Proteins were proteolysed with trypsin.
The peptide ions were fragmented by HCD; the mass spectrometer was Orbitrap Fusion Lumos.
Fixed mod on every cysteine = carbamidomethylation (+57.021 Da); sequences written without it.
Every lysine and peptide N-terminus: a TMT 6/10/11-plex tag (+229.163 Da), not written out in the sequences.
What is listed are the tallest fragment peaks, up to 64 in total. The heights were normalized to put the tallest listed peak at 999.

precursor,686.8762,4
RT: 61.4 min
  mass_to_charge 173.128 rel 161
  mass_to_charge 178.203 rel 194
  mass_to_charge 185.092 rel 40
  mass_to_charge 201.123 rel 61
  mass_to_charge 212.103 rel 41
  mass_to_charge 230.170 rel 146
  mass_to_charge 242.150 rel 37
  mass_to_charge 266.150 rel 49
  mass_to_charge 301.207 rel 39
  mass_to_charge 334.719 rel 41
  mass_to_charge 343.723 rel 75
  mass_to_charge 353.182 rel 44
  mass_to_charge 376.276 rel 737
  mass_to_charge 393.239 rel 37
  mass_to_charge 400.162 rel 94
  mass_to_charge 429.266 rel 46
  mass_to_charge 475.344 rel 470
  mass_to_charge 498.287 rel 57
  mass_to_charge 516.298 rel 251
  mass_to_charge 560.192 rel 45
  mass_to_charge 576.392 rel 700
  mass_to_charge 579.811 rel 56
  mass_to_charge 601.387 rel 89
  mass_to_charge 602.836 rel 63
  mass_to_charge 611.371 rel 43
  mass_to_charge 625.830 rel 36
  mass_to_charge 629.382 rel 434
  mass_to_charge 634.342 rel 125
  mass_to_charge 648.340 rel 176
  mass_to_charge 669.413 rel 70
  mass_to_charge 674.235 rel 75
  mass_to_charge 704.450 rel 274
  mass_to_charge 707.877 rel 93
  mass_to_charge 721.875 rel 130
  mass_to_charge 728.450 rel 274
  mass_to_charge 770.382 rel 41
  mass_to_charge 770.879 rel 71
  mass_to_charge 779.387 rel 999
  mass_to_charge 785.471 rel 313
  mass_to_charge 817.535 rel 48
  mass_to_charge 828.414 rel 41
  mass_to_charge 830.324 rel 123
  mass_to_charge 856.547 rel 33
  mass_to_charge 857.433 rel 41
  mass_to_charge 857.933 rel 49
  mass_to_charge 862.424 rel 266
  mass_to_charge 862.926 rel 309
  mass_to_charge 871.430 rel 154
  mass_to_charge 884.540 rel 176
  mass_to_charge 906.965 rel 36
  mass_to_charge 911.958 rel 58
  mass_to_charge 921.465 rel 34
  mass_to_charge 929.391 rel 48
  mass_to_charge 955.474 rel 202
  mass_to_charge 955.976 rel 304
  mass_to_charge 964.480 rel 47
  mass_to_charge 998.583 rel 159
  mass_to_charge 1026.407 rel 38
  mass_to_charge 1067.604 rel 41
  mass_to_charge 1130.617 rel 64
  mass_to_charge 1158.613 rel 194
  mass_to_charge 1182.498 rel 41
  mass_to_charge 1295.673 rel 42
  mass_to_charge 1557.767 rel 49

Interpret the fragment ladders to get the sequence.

A precursor at m/z 686.8762 with charge 4+ means a neutral mass of 2743.476 Da.

y series | from C-terminus | start H2O + H+ (19.018):
y1 376.276: +357.258 = K(+229.16)
y2 475.344: +99.068 = V
y3 576.392: +101.048 = T
y4 704.450: +128.058 = Q
y5 817.535: +113.085 = L/I
Between the last y ion and the whole peptide (MH+): 1926.95 = a gap (residues unknown)

Reading the b ions from the N-terminus, with a proton (1.007) as the start:
b1 301.207: +300.200 = A with the terminal +229.16
b(n) 429.266: +128.059 = perhaps Q, or A + G (order unknown)
b(n) 516.298: +87.032 = S
b(n) 629.382: +113.084 = L/I
b(n) 728.450: +99.068 = V
b(n) 785.471: +57.021 = G
b(n) 884.540: +99.069 = V
b(n) 998.583: +114.043 = N
b(n) 1158.613: +160.030 = C(+57.02)
b(n) 1295.673: +137.060 = H
b(n) 1557.767: +262.094 = perhaps D + F, or M + M (order unknown)

Between the cleavages of b 1557.767 and y 817.535, by the precursor mass: 370.19 = a gap (residues unknown)

What the steps support is A<gap 128.059>SLVGVNCH<gap 262.094><gap 370.19>LQTVK; they leave the rest open. Any L could be I.

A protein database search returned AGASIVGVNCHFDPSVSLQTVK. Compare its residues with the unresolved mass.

Gap 128.059 -> GA (128.059)
Gap 262.094 -> FD (262.095)
Gap 370.19 -> PSVS (370.185)
Calculated mass 2743.473 Da; observed 2743.476 Da.

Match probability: 99%
Marked peaks:
173.13 → internal SI-CO
185.09 → internal PS
201.12 → internal SI
230.17 → intact tag
242.15 → internal LQ
301.21 → b1
343.72 → y4-H2O++
376.28 → y1
400.16 → internal HFD
429.27 → b3
475.34 → y2
498.29 → b4-H2O
516.30 → b4
560.19 → internal CHFD
576.39 → y3
579.81 → y19++++
601.39 → a5
611.37 → b5-H2O
629.38 → b5
648.34 → b11++
704.45 → y4
721.88 → b12++
728.45 → b6
770.38 → b13-H2O++
770.88 → b13-NH3++
779.39 → b13++
785.47 → b7
817.54 → y5
856.55 → a8
862.42 → b15-H2O++
862.93 → b15-H2O++ isotope
871.43 → b15++
884.54 → b8
911.96 → b16-H2O++
955.47 → b17-H2O++
955.98 → b17-H2O++ isotope
964.48 → b17++
998.58 → b9
1130.62 → a10
1158.61 → b10
1295.67 → b11
1557.77 → b13